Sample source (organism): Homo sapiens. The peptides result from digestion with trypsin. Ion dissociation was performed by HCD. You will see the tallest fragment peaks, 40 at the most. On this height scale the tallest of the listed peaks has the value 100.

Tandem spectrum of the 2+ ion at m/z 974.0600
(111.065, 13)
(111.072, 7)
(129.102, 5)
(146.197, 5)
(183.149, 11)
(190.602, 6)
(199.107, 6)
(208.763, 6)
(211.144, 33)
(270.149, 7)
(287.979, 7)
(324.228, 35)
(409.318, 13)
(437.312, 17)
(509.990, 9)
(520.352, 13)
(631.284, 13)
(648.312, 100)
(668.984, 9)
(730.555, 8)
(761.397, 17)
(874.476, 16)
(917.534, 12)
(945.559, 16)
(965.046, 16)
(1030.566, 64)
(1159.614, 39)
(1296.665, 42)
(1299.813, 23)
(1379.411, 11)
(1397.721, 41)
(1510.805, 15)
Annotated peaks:
a2	183.149
b2	211.144
b3	324.228
a4	409.318
b4	437.312
y6-NH3	631.284
y6	648.312
y7	761.397
y8	874.476
prec-H2O^2	965.046
y10	1030.566
y11	1159.614
y12	1296.665
b12	1299.813
y13	1397.721
y14	1510.805
Possible sequences:
1) LPLLLTHEGVLLPGSTMR, probability 99%
Elemental formula: C88H151N23O24S
Theoretical neutral mass: 1946.1023 Da
Precursor mass error: +1.6 ppm
Matched intensity: 78%
Bonds covered: 10 of 17
Species: Homo sapiens
Residues the ladder does not order: L1-P2, G9-V10, P13-R18